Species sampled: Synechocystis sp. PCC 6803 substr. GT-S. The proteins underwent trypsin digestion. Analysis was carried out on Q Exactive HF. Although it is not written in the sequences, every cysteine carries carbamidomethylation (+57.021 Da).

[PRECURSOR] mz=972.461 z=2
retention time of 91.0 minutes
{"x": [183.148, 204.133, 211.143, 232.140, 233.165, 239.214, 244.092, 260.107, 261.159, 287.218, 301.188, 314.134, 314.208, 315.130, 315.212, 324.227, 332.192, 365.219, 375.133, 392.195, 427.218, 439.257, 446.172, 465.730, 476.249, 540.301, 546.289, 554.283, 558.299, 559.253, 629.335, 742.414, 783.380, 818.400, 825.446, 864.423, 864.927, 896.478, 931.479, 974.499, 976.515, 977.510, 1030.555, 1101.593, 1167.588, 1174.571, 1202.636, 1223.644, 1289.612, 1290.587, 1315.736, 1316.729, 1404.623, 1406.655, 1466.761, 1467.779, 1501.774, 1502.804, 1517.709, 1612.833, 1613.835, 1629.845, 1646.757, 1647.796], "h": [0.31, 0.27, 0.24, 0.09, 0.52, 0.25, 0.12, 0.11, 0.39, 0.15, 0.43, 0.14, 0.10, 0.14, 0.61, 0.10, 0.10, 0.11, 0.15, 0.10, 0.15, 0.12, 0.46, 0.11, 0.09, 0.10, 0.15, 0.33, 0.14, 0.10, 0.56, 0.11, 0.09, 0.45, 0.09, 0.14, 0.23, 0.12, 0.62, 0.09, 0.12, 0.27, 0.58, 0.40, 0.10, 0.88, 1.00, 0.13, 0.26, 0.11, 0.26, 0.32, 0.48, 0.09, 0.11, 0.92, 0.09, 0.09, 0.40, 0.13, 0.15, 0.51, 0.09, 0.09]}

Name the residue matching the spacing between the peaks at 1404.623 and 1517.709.
Peak-to-peak difference 113.086; matches leucine or isoleucine (L/I), residue mass 113.084.

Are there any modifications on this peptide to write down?
Nope.

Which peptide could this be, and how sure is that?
{"TDPILDDPFFQEFFGR": "very high, 99%"}

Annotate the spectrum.
1174.571: y9
1404.623: y11
1517.709: y12
1289.612: b11
864.927: y14++ iso1
427.218: b4
864.423: y14++
314.134: b3
540.301: b5
783.380: y6
232.140: y2
Probable second peptide in the scan: FLSQPFFVAEVFTGAPGK, charge 2, m/z 971.51; its peaks: y2 204.133, b2 261.159, y3 301.188, b4 476.249, y10 976.515, y14 1466.761